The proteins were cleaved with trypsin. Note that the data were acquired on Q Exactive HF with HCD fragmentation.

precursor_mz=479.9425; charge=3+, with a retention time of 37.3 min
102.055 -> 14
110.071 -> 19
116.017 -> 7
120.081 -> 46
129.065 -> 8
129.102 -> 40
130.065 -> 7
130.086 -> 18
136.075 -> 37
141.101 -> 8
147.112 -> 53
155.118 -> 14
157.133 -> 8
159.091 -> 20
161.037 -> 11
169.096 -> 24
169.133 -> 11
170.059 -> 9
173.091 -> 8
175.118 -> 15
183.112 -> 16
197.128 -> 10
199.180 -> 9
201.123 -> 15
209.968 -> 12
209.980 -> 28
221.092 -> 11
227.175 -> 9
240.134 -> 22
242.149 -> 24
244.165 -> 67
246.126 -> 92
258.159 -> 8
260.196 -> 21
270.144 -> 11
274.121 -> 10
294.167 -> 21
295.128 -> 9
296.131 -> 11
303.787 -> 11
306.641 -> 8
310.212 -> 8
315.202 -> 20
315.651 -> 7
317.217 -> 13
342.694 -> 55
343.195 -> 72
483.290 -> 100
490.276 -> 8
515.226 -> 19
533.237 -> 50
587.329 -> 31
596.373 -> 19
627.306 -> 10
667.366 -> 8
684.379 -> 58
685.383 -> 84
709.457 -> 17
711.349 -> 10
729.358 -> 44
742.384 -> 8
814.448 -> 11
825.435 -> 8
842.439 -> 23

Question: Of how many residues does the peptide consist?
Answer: It contains 14 residues.

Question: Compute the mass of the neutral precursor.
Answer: The expression (m/z − 1.00728) × 3 evaluates to 1436.806 Da.

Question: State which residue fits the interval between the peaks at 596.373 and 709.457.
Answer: The spacing of 113.084 matches leucine or isoleucine (L/I), whose residue mass is 113.084.

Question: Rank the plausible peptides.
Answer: KMDGTPVIIPAAPK (99%)

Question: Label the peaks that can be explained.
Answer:
129.10 → y1-H2O
130.09 → y1-NH3
147.11 → y1
240.13 → PAA internal
242.15 → y5++
244.17 → y2
306.64 → b6-H2O++
310.21 → PVI internal
315.20 → y3
315.65 → b6++
483.29 → y5
515.23 → b5-H2O
533.24 → b5
596.37 → y6
709.46 → y7
711.35 → b7-H2O
729.36 → b7
814.45 → a8
842.44 → b8

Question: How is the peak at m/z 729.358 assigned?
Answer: m/z: 729.358 | Ion: b7 | Description: the first 7 residues (KMDGTPV), charge 1+

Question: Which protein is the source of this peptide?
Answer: Titin-like (LOC116304391, A0A6P8ISM0, Actinia tenebrosa), residues 1506 to 1519.